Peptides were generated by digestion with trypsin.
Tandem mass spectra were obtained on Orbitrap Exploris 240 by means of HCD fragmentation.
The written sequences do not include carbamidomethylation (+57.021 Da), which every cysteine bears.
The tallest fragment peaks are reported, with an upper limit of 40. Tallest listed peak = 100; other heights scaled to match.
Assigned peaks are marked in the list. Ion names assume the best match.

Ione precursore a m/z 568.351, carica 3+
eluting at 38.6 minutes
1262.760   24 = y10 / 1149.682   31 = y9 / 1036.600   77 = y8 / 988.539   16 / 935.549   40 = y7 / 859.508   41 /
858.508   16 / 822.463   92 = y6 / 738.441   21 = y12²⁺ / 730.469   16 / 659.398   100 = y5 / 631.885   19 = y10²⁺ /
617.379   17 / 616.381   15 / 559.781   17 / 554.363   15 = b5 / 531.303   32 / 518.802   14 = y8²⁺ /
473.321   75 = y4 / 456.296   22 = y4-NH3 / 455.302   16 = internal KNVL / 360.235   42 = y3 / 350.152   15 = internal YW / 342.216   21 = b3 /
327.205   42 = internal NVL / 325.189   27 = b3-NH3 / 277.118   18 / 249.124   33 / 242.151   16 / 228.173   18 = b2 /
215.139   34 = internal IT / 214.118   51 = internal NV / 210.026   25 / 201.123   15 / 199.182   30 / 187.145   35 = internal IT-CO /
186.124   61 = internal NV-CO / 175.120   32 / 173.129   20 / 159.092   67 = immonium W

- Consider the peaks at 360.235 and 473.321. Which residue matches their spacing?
  The gap amounts to 113.086; the matching residue is leucine or isoleucine (L/I) at residue mass 113.084.

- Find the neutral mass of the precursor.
  1702.031 Da, from (m/z − 1.00728) × 3.

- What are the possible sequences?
  VKNVLITLYWLGRK
Match confidence: 99%

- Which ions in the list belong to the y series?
  y3, y4, y5, y6, y7, y8, y9, y10 and y12.

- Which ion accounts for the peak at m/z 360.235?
  The annotation at m/z 360.235 is y3, which stands for the last 3 residues (GRK), charge 1+.

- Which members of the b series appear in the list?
  b2, b3 and b5.

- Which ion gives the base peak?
  At m/z 659.398: y5, corresponding to the last 5 residues (WLGRK), charge 1+.